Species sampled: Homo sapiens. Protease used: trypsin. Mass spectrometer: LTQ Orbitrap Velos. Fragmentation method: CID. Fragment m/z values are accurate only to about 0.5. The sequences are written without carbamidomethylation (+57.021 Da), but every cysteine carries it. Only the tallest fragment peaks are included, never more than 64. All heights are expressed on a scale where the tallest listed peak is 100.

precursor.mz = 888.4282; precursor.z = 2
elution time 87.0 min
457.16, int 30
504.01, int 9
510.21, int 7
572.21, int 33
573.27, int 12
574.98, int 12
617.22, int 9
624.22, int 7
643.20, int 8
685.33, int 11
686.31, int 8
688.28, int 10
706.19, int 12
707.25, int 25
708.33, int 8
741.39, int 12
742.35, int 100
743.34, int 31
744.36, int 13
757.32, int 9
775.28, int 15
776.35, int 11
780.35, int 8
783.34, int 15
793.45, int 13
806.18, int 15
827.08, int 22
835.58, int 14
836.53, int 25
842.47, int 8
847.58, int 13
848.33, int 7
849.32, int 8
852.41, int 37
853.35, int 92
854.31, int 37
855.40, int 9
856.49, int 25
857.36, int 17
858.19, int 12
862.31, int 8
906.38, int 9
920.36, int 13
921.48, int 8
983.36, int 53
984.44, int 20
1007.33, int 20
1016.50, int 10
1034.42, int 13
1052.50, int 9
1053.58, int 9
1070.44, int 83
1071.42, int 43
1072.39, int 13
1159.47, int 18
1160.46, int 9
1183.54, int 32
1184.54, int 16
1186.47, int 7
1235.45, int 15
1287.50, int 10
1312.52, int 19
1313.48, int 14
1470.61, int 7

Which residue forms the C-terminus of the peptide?
Residue: arginine (R).

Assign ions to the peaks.
457.16: y4+, 572.21: y5+ +D, 685.33: y6+ +L, 742.35: y7+ +G, 983.36: y9+ +IQ, 1070.44: y10+ +S, 1183.54: y11+ +L, 1312.52: y12+ +E, 1470.61: y14+ +SA, 706.19: b7+, 906.38: b9+ +SI, 1034.42: b10+ +Q, 1052.50: y10-H2O+, 688.28: b7-H2O+, 775.28: b8-H2O+, 1186.47: b12-H2O+, 853.35: y16++ or y8-NH3+, 573.27: y5+ isotope, 743.34: y7+ isotope, 984.44: y9+ isotope, 1071.42: y10+ isotope, 1184.54: y11+ isotope, 1313.48: y12+ isotope

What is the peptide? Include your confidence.
ASM(+15.99)SAELSIQGLDSANR(+10.01)
Probability: 99%

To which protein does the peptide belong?
Myosin light chain kinase, smooth muscle (MYLK, Q15746), residues 242 to 258.

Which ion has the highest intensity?
The ion y7+ gives the peak at m/z 742.35; it corresponds to the last 7 residues (GLDSANR), charge 1+.

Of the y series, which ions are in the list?
y4, y5, y6, y7, y9, y10, y11, y12 and y14.

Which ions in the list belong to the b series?
b7, b9 and b10.